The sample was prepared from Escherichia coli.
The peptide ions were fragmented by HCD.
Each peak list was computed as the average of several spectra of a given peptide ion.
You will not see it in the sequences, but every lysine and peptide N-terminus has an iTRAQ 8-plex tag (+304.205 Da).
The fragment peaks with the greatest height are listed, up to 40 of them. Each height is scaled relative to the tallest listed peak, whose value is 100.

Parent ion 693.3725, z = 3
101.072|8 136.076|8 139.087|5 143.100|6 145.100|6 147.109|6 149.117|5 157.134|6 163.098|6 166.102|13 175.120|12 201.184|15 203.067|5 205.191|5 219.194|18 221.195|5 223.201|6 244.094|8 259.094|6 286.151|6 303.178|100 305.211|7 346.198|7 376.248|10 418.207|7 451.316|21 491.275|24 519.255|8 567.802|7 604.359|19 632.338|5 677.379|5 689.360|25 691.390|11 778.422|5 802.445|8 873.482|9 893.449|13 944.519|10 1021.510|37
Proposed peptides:
  ADISSDQIAAIGITN(+0.98)QR (99%)
Molecular formula: C80[13C]7H148N25[15N]O32
From protein: Glycerol kinase (glpK, P0A6F3)
Position in protein: 68-84
Taxon: Escherichia coli
Stretches of unproven order: none
Peak assignments: imm. Q (101.072); y1 (175.120); int. SD (203.067); int. DQ (244.094); y2-NH3 (286.151); y2 (303.178); whole tag (305.211); b1 (376.248); y3 (418.207); b2 (491.275); y4 (519.255); b3 (604.359); y5 (632.338); y6 (689.360); b4 (691.390); b5 (778.422); y7 (802.445); y8 (873.482); b6 (893.449); y9 (944.519); b7 (1021.510)